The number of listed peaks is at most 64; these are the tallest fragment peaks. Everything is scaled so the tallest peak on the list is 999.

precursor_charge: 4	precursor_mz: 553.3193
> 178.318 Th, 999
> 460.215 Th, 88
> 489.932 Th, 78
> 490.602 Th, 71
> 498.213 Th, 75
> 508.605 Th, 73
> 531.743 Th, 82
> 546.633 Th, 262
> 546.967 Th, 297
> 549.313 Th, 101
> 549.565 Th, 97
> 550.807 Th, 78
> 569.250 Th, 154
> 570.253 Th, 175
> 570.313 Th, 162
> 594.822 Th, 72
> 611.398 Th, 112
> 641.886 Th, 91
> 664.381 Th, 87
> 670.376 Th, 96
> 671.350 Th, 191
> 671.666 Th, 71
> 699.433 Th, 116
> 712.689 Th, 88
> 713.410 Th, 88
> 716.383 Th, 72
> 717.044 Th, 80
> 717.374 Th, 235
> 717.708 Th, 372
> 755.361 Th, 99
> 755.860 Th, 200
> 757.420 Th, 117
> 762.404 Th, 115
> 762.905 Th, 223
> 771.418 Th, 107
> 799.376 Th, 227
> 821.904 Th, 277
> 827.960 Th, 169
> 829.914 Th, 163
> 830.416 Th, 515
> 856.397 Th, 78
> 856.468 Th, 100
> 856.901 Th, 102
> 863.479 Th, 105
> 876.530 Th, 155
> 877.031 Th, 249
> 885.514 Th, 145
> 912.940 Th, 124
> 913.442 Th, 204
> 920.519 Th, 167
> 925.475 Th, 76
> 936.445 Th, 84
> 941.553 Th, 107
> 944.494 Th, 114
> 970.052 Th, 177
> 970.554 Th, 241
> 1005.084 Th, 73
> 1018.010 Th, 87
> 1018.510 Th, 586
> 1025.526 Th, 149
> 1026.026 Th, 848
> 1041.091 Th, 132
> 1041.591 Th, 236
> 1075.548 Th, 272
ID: QGQEVVVKDGYIPLPAKVAAK
Certainty: good
Precursor mass error: +0.5 ppm
Explained intensity: 16%
Cleavages seen: 9 of 20
Stretches of unproven order: Q3-E4, D9-A16
Peak assignments:
460.22 c4
757.42 c7
856.47 c16(2+)
876.53 z17(2+)
877.03 z17(2+) M+1
885.51 c8
920.52 c17(2+)
970.05 c18(2+)
970.55 c18(2+) M+1
1005.08 z19(2+)
1041.09 c20(2+)
1041.59 y20(2+)

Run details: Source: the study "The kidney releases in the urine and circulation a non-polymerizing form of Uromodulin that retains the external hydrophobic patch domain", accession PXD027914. Recorded for this sample: organism: Homo sapiens; method: Orbitrap Fusion Lumos, trypsin digest, EThcD. Digestion of the proteins employed trypsin. Fragmentation mode: EThcD.